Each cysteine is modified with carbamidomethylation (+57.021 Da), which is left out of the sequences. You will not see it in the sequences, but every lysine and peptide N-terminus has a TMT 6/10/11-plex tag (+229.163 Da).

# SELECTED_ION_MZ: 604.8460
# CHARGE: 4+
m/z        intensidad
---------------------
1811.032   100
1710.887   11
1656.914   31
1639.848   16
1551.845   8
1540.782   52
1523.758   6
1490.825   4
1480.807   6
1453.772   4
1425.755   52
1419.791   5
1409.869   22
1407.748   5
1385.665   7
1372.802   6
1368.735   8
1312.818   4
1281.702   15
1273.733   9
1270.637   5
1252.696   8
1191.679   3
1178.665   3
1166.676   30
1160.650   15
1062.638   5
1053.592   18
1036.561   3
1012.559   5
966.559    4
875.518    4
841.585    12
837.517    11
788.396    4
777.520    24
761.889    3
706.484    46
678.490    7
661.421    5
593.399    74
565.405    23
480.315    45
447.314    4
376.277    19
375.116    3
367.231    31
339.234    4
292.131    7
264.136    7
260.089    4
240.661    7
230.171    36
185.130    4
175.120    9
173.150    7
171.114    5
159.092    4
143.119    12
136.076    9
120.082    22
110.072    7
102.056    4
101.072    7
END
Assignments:
y1 376.277
y5 837.517
y6 966.559
y7 1053.592
y8 1166.676
y9 1281.702
y10 1368.735
y11 1425.755
y12 1540.782
y13 1639.848
y14 1710.887
b1 367.231
b2 480.315
b2^2 240.661
b3 593.399
b4 706.484
b5 777.520
y7-NH3 1036.561
y11-H2O 1407.748
y12-NH3 1523.758
y12-H2O^2 761.889
a1 339.234
a3 565.405
a4 678.490
internal AV-CO 143.119
internal AV 171.114
internal LA 185.130
internal DGS 260.089
internal DGSD 375.116
imm. E 102.056
imm. H 110.072
imm. F 120.082
cleaved tag 230.171
Match: HLLLAVDGSDLSESAFRK
Est. probability: 0.99
PTMs: only the fixed ones; Molecular formula: C102[13C]8H180N26[15N]2O32; Share of listed intensity explained: 65%; Cleavages seen: 14 of 17; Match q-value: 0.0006; Source protein: Universal stress protein (H16_A2649, Q0K8E2); Residues: 4-21; Taxon: Cupriavidus necator; Neutral mass: 2415.355 Da; Order taken from the database: S14-R17

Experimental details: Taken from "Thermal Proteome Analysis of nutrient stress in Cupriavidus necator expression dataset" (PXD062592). This one is from Cupriavidus necator H16. Protease used: trypsin. The instrument used was Q Exactive. Peaks come from MaxQuant's processed lists, in which most multiply charged fragments are given as 1+.